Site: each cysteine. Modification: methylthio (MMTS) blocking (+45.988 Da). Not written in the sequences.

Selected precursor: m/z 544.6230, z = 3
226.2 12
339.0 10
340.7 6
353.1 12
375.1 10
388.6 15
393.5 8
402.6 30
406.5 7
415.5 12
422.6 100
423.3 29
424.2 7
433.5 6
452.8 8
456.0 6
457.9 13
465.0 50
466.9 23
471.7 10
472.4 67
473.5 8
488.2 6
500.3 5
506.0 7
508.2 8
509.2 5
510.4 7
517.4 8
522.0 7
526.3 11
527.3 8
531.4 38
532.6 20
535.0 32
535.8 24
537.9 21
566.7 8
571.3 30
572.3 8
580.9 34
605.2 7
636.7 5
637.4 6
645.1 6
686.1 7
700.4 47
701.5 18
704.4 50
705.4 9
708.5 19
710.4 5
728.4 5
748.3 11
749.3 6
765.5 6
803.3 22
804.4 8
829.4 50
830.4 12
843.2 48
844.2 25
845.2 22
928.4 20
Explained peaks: y3 (375.1); y4 (472.4); y5 (571.3); y6 (700.4); y7 (829.4); y7++ (415.5); y8 (928.4); y8++ (465.0); y12++ (708.5); b4 (508.2); b5 (605.2); b6 (704.4); b6++ (353.1); b7 (803.3); b8++ (466.9); b9++ (531.4); b10++ (580.9); b8-H2O++ (457.9); y4 13C (473.5); y5 13C (572.3); y6 13C (701.5); b6 13C (705.4); b7 13C (804.4); y7 13C (830.4)
Interpretation: TDKYPVVEEVPIDK
P(correct): 99%
PTMs: none
Elemental formula: C74H118N16O25
Theoretical neutral mass: 1630.8454 Da
Precursor mass error: +1.1 ppm
Backbone bonds with an ion: 9 of 13
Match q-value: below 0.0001
Protein: NADH dehydrogenase [ubiquinone] iron-sulfur protein 3, mitochondrial (BEMITA_LOCUS2335, A0A9P0EXB1)
Location: 256-269
Protein's organism: Bemisia tabaci
Stretches of unproven order: T1-D2, K3-Y4, I12-K14

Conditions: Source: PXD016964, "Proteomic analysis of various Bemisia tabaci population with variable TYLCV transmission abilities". Sampled organism(s): Bemisia tabaci. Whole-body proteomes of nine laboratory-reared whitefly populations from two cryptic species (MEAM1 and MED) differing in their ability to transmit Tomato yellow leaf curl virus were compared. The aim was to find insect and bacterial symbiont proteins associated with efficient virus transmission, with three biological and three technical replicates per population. Experimental condition: material: whole adult insects; medium: cotton seedlings. Protease: trypsin. Acquired on LTQ Orbitrap Velos. MS2 resolution: low (0.5 m/z tolerance).